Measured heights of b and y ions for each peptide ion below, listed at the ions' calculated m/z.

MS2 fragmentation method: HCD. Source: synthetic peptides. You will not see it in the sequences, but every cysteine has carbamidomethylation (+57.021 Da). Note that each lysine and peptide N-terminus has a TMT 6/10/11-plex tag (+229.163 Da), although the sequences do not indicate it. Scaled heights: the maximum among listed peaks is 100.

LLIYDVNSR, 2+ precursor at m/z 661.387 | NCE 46
175.119 59 y1
262.151 17 y2
343.254 100 b1
376.194 10 y3
456.338 95 b2
475.262 91 y4
569.422 52 b3
590.289 10 y5
732.486 11 b4
753.353 11 y6
847.513 51 b5
866.437 8 y7
979.521 10 y8

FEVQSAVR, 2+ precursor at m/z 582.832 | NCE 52
175.119 98 y1
274.187 8 y2
345.224 6 y3
377.239 42 b1
432.257 6 y4
506.281 100 b2
560.315 2 y5
605.350 27 b3
659.383 4 y6
733.408 12 b4
788.426 1 y7
820.440 3 b5

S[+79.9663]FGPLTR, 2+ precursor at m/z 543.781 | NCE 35
175.119 100 y1
276.167 18 y2
389.251 1 y3
397.169 35 b1
486.303 75 y4
543.325 45 y5
601.258 36 b3
690.393 36 y6
698.311 1 b4
811.395 11 b5

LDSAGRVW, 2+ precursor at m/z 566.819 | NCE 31
205.097 25 y1
304.166 13 y2
343.254 18 b1
415.240 100 b6 2+
458.281 74 b2
464.774 22 b7 2+
517.288 3 y4
545.313 17 b3
588.325 8 y5
616.350 31 b4
673.372 17 b5
675.357 95 y6
790.384 38 y7
829.473 2 b6

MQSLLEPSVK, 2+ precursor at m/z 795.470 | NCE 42
361.211 59 b1
376.276 58 y1
475.344 21 y2
489.269 57 b2
562.376 13 y3
576.301 86 b3
659.429 100 y4
689.385 76 b4
788.472 12 y5
802.469 45 b5
901.556 8 y6
931.512 36 b6
1014.640 2 y7
1028.565 2 b7
1101.672 3 y8
1115.597 3 b8
1214.665 1 b9
1229.730 2 y9

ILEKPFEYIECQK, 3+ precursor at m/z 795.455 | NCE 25
332.686 7 y3 2+
343.254 30 b1
376.276 28 y1
456.338 13 b2
471.823 96 b4 2+
504.334 17 y2
585.381 27 b3
593.884 29 b6 2+
599.802 9 y7 2+
658.405 92 b7 2+
664.365 56 y3
721.863 8 y9 2+
739.937 97 b8 2+
793.408 76 y4
861.000 100 b10 2+
900.492 40 y10 2+
906.492 42 y5
941.015 26 b11 2+
942.639 11 b4
965.013 27 y11 2+
1005.045 24 b12 2+
1021.555 83 y12 2+
1069.555 32 y6
1198.598 12 y7
1442.719 24 y9

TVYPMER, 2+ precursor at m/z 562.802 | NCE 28
175.119 100 y1
304.162 3 y2
331.218 22 b1
430.286 24 b2
532.255 15 y4
593.350 79 b3
690.402 2 b4
695.318 16 y5
794.387 17 y6
821.443 23 b5
950.485 44 b6

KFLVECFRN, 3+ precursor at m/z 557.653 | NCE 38
133.061 21 y1
289.162 4 y2
294.218 59 b1 2+
367.752 64 b2 2+
424.294 98 b3 2+
436.230 7 y3
473.828 64 b4 2+
538.349 100 b5 2+
587.428 12 b1
596.261 21 y4
618.365 54 b6 2+
691.899 20 b7 2+
725.304 18 y5
824.372 20 y6
847.581 4 b3
937.456 11 y7
1075.692 4 b5
1084.524 14 y8

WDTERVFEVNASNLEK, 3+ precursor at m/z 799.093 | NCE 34
309.705 1 y3 2+
376.276 100 y1
416.250 19 b1
459.238 30 b5 2+
505.318 70 y2
508.772 6 b6 2+
531.276 68 b2
582.306 9 b7 2+
618.402 30 y3
632.324 7 b3
646.827 49 b8 2+
696.361 14 b9 2+
732.445 28 y4
753.383 42 b10 2+
761.367 11 b4
788.901 23 b11 2+
817.957 16 y12 2+
819.477 38 y5
832.418 16 b12 2+
882.478 2 y13 2+
889.439 25 b13 2+
890.514 15 y6
917.468 1 b5
933.002 32 y14 2+
945.981 10 b14 2+
990.515 11 y15 2+
1004.557 15 y7
1010.502 14 b15 2+
1016.536 2 b6
1103.626 10 y8
1232.668 3 y9
1292.647 2 b8
1379.737 2 y10
1391.716 2 b9